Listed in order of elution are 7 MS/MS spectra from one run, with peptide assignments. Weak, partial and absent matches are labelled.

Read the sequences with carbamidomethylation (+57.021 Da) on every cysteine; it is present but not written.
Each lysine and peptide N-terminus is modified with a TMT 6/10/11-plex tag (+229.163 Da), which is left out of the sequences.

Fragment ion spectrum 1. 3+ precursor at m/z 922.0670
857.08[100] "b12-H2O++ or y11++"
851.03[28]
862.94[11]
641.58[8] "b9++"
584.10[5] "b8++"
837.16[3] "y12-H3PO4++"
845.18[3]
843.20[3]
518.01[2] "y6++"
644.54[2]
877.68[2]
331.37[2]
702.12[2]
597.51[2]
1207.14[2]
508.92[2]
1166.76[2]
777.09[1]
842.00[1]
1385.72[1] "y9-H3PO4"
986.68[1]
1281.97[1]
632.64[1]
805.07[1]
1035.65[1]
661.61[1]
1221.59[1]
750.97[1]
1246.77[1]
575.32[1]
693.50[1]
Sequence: THELRQGDDS[Phospho]S[Phospho]DEEDKER [0.99]

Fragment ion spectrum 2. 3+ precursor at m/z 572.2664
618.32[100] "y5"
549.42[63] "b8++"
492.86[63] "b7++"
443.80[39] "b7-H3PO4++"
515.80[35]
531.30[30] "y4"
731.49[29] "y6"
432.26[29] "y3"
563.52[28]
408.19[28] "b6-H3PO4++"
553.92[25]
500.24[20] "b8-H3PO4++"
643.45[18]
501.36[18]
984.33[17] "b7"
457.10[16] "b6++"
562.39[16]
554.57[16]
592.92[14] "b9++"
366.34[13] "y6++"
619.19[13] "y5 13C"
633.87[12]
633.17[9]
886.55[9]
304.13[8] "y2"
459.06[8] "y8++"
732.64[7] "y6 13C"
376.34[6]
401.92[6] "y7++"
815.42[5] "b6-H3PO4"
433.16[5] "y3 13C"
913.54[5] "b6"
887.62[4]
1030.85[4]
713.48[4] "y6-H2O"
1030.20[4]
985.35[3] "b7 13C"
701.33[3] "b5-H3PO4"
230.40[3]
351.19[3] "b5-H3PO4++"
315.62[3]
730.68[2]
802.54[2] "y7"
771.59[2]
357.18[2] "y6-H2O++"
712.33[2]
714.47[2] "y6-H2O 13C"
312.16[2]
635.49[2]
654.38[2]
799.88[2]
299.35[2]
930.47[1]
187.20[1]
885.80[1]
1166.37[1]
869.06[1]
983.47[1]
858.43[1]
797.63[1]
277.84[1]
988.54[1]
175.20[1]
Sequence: S[Phospho]ADSENALSVQER [0.50] or SADS[Phospho]ENALSVQER [0.50]
Positional isomers that this scan does not fully resolve.

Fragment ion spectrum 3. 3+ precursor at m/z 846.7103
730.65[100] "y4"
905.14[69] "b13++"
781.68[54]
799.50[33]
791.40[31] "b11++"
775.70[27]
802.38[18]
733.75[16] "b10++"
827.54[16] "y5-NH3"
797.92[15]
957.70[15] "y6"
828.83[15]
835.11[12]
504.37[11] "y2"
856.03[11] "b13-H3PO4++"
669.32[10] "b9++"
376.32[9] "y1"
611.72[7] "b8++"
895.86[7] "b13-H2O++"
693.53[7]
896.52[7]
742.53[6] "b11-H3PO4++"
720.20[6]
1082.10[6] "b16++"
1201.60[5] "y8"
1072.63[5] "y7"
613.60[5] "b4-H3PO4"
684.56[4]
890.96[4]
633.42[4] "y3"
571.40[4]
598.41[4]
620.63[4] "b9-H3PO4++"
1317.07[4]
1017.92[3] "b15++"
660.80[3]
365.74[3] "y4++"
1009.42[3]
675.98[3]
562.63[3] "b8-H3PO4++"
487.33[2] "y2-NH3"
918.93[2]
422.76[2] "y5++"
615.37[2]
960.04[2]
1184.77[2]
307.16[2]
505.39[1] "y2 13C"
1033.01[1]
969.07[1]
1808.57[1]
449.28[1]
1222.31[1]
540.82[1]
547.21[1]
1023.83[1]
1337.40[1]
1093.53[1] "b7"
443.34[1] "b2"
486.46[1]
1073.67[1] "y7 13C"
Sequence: GRTS[Phospho]S[Phospho]TNEDEDLNPEQK [0.55] or GRT[Phospho]SS[Phospho]TNEDEDLNPEQK [0.15] or GRTS[Phospho]ST[Phospho]NEDEDLNPEQK [0.15] or GRT[Phospho]SST[Phospho]NEDEDLNPEQK [0.05]
Positional isomers that this scan does not fully resolve.

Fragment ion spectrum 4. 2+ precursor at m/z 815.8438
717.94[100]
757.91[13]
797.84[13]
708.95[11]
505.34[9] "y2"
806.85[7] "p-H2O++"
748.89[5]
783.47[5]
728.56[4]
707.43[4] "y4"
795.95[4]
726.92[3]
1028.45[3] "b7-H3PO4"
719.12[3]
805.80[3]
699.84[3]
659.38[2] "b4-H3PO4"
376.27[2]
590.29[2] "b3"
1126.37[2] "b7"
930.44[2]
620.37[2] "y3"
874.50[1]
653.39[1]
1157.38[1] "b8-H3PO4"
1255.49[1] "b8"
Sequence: SSWS[Phospho]S[Phospho]SDEK [0.65] or S[Phospho]SWSS[Phospho]SDEK [0.10] or SS[Phospho]WSS[Phospho]SDEK [0.05] or SSWS[Phospho]SS[Phospho]DEK [0.05]
Positional isomers that this scan does not fully resolve.

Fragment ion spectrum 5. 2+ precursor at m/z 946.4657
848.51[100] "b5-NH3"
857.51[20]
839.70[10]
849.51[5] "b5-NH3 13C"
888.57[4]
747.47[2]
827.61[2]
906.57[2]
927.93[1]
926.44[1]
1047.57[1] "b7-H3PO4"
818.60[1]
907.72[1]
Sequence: ALS[Phospho]RQLS[Phospho]SGVSEIR [0.25] or ALS[Phospho]RQLSSGVS[Phospho]EIR [0.10] or ALS[Phospho]RQLSS[Phospho]GVSEIR [0.05] or ALSRQLS[Phospho]SGVS[Phospho]EIR [0.05]
Positional isomers that this scan does not fully resolve.

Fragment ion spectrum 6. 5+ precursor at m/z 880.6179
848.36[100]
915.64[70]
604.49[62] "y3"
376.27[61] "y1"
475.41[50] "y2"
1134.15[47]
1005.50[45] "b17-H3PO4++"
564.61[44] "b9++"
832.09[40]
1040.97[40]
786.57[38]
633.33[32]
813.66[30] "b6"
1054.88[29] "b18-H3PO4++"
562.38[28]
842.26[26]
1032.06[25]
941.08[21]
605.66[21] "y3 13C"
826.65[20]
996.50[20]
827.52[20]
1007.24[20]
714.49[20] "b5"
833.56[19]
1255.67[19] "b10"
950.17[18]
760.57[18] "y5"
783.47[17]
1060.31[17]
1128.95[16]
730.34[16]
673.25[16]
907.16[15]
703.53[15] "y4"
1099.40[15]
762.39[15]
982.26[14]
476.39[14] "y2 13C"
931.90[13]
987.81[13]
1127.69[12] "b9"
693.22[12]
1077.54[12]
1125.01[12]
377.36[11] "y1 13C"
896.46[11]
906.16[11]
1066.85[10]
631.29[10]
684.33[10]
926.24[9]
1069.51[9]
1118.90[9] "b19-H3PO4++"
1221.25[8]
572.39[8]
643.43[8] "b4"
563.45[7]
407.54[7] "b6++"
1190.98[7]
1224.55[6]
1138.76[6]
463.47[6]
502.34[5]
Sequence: VQGEAVSNIQENTQT[Phospho]PTVQEESEEEEVDETGVEVK [0.40] or VQGEAVSNIQENTQTPTVQEES[Phospho]EEEEVDETGVEVK [0.15] or VQGEAVSNIQENT[Phospho]QTPTVQEESEEEEVDETGVEVK [0.15] or VQGEAVSNIQENTQTPTVQEESEEEEVDET[Phospho]GVEVK [0.10]
Positional isomers that this scan does not fully resolve.

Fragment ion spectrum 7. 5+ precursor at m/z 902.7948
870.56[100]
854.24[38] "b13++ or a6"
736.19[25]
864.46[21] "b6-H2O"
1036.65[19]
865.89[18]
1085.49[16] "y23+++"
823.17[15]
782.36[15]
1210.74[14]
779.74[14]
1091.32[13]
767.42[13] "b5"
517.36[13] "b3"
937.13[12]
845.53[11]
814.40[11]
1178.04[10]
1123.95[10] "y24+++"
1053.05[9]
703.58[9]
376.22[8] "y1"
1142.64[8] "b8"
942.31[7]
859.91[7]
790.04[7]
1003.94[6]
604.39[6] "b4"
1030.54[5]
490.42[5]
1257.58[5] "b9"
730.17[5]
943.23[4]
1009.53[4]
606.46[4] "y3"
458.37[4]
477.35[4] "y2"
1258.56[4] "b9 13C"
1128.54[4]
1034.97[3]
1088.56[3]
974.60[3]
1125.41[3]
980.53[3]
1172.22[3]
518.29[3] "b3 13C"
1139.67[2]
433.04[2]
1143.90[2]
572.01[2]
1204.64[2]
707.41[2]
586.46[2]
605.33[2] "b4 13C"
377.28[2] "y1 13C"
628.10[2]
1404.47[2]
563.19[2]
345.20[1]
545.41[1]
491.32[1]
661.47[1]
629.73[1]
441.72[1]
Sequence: DGDSYDPYDFSDTEEEMPQVHT[Phospho]PKTADS[Phospho]QETK [0.20] or DGDSYDPYDFS[Phospho]DTEEEMPQVHT[Phospho]PKTADSQETK [0.20] or DGDSYDPYDFS[Phospho]DTEEEMPQVHTPKTADS[Phospho]QETK [0.15] or DGDSYDPYDFSDTEEEMPQVHT[Phospho]PKT[Phospho]ADSQETK [0.05]
Positional isomers that this scan does not fully resolve.

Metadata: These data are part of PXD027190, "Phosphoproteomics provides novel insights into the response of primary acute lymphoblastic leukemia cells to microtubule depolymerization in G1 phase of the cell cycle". Origin (species): Homo sapiens. The sample: strain: ALL-5 primary acute lymphoblastic leukemia cells; material: cells (G1 phase, elutriated); health: acute lymphoblastic leukemia; medium: Iscove's Modified Dulbecco's Medium with supplements; extract: phosphopeptide enriched (TiO2 and Fe-NTA). Proteins were digested with trypsin. Instrument of acquisition: Orbitrap Fusion Lumos. Fragment tolerance: 0.5 m/z.